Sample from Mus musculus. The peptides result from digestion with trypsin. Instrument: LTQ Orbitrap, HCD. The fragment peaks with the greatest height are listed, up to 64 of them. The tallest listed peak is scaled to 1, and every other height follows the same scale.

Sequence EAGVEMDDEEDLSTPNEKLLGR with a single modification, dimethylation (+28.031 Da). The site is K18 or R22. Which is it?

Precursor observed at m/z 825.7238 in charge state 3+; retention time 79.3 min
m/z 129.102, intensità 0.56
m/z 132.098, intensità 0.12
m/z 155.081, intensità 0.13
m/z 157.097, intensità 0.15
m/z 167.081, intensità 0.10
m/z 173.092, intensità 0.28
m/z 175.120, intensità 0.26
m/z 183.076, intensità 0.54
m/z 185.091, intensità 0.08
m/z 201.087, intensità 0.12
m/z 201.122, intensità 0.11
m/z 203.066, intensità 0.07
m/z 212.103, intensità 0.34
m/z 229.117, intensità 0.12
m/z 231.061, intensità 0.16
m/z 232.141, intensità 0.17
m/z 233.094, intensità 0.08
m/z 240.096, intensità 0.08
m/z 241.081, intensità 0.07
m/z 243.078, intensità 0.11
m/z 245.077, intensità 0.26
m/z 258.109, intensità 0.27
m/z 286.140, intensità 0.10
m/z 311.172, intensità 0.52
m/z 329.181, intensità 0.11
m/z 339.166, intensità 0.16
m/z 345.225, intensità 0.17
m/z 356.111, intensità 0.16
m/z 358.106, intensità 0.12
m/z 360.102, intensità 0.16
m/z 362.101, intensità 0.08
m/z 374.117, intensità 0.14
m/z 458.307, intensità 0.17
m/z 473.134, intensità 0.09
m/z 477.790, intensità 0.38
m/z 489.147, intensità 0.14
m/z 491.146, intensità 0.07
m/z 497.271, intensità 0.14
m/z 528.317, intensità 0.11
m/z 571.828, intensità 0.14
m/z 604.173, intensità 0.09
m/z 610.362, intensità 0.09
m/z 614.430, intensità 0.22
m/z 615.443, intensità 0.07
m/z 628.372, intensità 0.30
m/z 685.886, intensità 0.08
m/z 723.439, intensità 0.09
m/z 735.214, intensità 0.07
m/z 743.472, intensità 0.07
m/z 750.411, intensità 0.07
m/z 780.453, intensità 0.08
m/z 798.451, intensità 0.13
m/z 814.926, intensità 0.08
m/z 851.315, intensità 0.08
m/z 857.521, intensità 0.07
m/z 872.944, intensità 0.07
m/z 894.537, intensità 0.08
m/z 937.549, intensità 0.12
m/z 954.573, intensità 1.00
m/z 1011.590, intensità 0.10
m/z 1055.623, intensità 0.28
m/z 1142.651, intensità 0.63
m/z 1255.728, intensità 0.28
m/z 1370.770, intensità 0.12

Ion evidence (y1 at 175.120, y2 at 232.141 and y3 at 345.225) fits K18, not R22. The modification resides on K18; written in full, EAGVEMDDEEDLSTPNEK(+28.03)LLGR.

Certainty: 0.90
Peaks accounted for:
- y1, 175.12
- y2, 232.14
- y3, 345.23
- y4, 458.31
- y5, 614.43
- y6, 743.47
- y7, 857.52
- y8, 954.57
- y8^2, 477.79
- y9, 1055.62
- y9^2, 528.32
- y10, 1142.65
- y10^2, 571.83
- y11, 1255.73
- y11^2, 628.37
- y12, 1370.77
- y12^2, 685.89
- y13^2, 750.41
- y14^2, 814.93
- b2, 201.09
- b3, 258.11
- y8-NH3, 937.55
- b2-H2O, 183.08
- b3-H2O, 240.10
- b4-H2O, 339.17
- a2, 173.09
- GV-CO internal, 129.10
- GV internal, 157.10
- LS internal, 201.12
- DD-CO internal, 203.07
- PN internal, 212.10
- VE internal, 229.12
- DD internal, 231.06
- DE internal, 245.08
- GVE internal, 286.14
- DEE-H2O internal, 356.11
- DDE internal, 360.10
- MDD internal, 362.10
- DEE internal, 374.12
- DDEE internal, 489.15
- EMDD internal, 491.15
- PNEK(+28.03) internal, 497.27
- PNEK(+28.03)LL internal, 723.44